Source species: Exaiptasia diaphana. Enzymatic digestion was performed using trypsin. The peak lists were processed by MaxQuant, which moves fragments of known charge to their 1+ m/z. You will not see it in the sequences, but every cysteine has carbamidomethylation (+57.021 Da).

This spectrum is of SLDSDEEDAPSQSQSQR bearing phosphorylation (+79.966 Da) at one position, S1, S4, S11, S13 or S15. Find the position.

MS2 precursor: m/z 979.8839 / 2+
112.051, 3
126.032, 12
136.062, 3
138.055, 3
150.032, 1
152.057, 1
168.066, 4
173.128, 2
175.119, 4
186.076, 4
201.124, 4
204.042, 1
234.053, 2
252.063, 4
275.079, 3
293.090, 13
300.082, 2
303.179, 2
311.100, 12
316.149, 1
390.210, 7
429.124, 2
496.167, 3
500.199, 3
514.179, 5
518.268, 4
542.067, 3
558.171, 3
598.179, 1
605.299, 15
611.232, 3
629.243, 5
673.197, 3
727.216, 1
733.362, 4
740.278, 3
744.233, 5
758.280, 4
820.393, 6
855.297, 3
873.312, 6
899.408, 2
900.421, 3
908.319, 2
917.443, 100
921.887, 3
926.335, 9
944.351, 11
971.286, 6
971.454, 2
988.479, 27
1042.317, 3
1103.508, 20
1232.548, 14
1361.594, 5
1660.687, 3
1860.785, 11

The site that agrees with b2 at 201.124 and b3 at 316.149 is S4 and not S1. Judged by y8 at 917.443, y9 at 988.479 and y10 at 1103.508, the fit is to S4 and not to S11. Judged by y8 at 917.443, y9 at 988.479 and y10 at 1103.508, the fit is to S4 and not to S13. Modification site S4, peptide SLDS(ph)DEEDAPSQSQSQR.

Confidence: confident, 99%
Fragment annotation: y1 +R (175.119), y2 +Q (303.179), y3 +S (390.210), y4 +Q (518.268), y5 +S (605.299), y6 +Q (733.362), y7 +S (820.393), y8 +P (917.443), y9 +A (988.479), y10 +D (1103.508), y11 +E (1232.548), y12 +E (1361.594), b2 +SL (201.124), b3 +D (316.149), b5 +S(ph)D (598.179), b6 +E (727.216), b8 +ED (971.286), b9 +A (1042.317), y8-NH3 (900.421), y9-NH3 (971.454), b5-H3PO4 (500.199), b6-H3PO4 (629.243), b7-H3PO4 (758.280), b8-H3PO4 (873.312), b9-H3PO4 (944.351), a2 (173.128)